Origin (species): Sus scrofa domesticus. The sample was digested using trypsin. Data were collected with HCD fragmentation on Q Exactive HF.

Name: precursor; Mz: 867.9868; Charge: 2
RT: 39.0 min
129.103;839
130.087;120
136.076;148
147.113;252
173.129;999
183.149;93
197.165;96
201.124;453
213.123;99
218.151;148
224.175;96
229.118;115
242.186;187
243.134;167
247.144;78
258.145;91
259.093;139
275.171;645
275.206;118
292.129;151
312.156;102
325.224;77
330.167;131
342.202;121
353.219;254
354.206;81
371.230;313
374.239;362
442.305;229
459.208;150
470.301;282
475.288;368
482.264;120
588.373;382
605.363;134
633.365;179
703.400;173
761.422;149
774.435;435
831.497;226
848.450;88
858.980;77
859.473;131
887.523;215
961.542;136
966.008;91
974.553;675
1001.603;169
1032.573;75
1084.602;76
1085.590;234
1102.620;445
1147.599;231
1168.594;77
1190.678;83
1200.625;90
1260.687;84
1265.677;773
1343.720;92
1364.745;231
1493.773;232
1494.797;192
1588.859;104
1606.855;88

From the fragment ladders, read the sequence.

Precursor neutral mass is 1733.959 Da (m/z 867.9868, charge state 2+).

y ladder as read from the C-terminus, with water plus a proton (19.018) as the base:
y1 147.113: +128.095 = K
y2 218.151: +71.038 = A
y3 275.171: +57.020 = G
y4 374.239: +99.068 = V
y5 475.288: +101.049 = T
y6 588.373: +113.085 = L/I
y7 703.400: +115.027 = D
y8 774.435: +71.035 = A
y9 887.523: +113.088 = L/I
y10 974.553: +87.030 = S
y11 1102.620: +128.067 = Q
y12 1265.677: +163.057 = Y
y13 1364.745: +99.068 = V
y14 1493.773: +129.028 = E
y15 1606.855: +113.082 = L/I
MH+ minus the last y ion: 128.11 = K

b-ion ladder, read starting at the N-terminus, from a single proton (1.007):
b2 242.186: +241.179 = possibly K + L/I (order not shown)
b3 371.230: +129.044 = E
b4 470.301: +99.071 = V
b5 633.365: +163.064 = Y
b6 761.422: +128.057 = Q
b7 848.450: +87.028 = S
b8 961.542: +113.092 = L/I
b9 1032.573: +71.031 = A
b10 1147.599: +115.026 = D
b11 1260.687: +113.088 = L/I
b? 1588.859: +328.172 = an unassigned stretch
End of the b ladder to MH+ - H2O: 128.10 = K

The peptide comes out as KLEVYQSIADLTVGAK, calculated mass 1733.956 Da. The mass differences alone cannot distinguish L from I.

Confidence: very strong
Matched peaks:
147.113  y1
218.151  y2
275.171  y3
374.239  y4
475.288  y5
588.373  y6
703.400  y7
774.435  y8
887.523  y9
974.553  y10
1102.620  y11
1265.677  y12
1364.745  y13
1493.773  y14
1606.855  y15
242.186  b2
371.230  b3
470.301  b4
633.365  b5
761.422  b6
848.450  b7
961.542  b8
1032.573  b9
1147.599  b10
1260.687  b11
1588.859  b15
129.103  y1-H2O
130.087  y1-NH3
201.124  y2-NH3
258.145  y3-NH3
1084.602  y11-H2O
1085.590  y11-NH3
224.175  b2-H2O
353.219  b3-H2O
354.206  b3-NH3
1343.720  b12-H2O
442.305  a4
605.363  a5
858.980  prec-H2O++
859.473  prec-NH3++
229.118  internal EV
243.134  internal LE
292.129  internal YQ
312.156  internal DLT-H2O
330.167  internal DLT
342.202  internal LEV
136.076  imm. Y